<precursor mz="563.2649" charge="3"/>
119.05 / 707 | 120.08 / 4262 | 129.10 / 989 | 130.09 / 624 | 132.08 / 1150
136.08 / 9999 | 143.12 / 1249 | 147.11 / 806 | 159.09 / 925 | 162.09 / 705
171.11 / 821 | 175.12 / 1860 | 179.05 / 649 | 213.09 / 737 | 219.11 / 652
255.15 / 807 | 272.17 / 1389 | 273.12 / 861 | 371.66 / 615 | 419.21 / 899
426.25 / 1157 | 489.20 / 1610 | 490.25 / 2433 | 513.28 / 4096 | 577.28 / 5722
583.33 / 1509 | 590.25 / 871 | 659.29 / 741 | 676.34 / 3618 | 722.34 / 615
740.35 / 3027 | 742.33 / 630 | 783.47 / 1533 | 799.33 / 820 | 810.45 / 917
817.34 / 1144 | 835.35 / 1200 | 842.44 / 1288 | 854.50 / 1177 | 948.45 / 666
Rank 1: TPDFESTGLYSAM(ox)PR (confidence 0.99)
Chemical formula: C73H110N18O26S
Calculated mass: 1686.7559 Da
Precursor error: +10.0 ppm
Matched intensity: 72%
Bond coverage: 8 of 14
Protein: Glycine amidinotransferase, mitochondrial (GATM, P50440)
Location: 155-169
Observed mass: 1686.773 Da
Stretches of unproven order: T1-E5, S6-G8
Fragment ions: 136.08 = Y immonium, 577.28 = y5, 120.08 = F immonium, 513.28 = y5-CH4SO, 676.34 = y6-CH4SO, 740.35 = y6, 490.25 = y4, 175.12 = y1, 489.20 = PDFE internal, 272.17 = y2, 835.35 = b8, 426.25 = y4-CH4SO, 817.34 = b8-H2O, 419.21 = y3, 590.25 = b5, 171.11 = a2, 255.15 = y2-NH3, 213.09 = PD internal, 948.45 = b9, 722.34 = y6-H2O

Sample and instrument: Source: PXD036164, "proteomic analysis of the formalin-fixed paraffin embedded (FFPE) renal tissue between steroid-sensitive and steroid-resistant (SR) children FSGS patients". The sample comes from Homo sapiens. Sample details: material: kidney biopsy, formalin-fixed paraffin-embedded; clinical group: focal segmental glomerulosclerosis (children). Protein digestion was performed with trypsin. Instrument and fragmentation method: Q Exactive HF, HCD.